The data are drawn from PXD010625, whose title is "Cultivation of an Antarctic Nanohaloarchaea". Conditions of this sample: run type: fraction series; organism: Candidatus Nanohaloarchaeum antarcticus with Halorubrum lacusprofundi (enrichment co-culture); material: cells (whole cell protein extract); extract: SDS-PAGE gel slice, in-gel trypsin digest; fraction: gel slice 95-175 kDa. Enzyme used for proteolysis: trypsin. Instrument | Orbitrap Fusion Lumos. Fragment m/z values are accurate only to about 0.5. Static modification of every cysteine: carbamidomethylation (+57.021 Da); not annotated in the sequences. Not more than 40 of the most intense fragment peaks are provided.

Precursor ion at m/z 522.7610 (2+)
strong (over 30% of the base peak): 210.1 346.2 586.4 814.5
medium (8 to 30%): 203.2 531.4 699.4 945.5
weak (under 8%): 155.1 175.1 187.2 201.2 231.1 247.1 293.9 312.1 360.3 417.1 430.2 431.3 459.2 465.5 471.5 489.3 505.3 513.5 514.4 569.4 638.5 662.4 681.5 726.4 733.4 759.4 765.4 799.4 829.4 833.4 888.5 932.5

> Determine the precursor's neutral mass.
The calculation (m/z − 1.00728) × 2 returns 1043.507 Da.

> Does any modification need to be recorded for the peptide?
No, none to report.

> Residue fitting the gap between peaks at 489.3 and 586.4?
Gap of 97.1 observed, consistent with residue mass 97.1 for proline (P).

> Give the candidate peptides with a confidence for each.
- VMDIPENAR (confident, 99%)

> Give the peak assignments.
{"586.4": "y5", "814.5": "y7", "346.2": "b3", "699.4": "y6", "203.2": "a2", "945.5": "y8", "431.3": "a4", "231.1": "b2", "569.4": "y5-NH3", "360.3": "y3", "175.1": "y1", "489.3": "y4", "459.2": "b4", "681.5": "y6-H2O", "799.4": "b7"}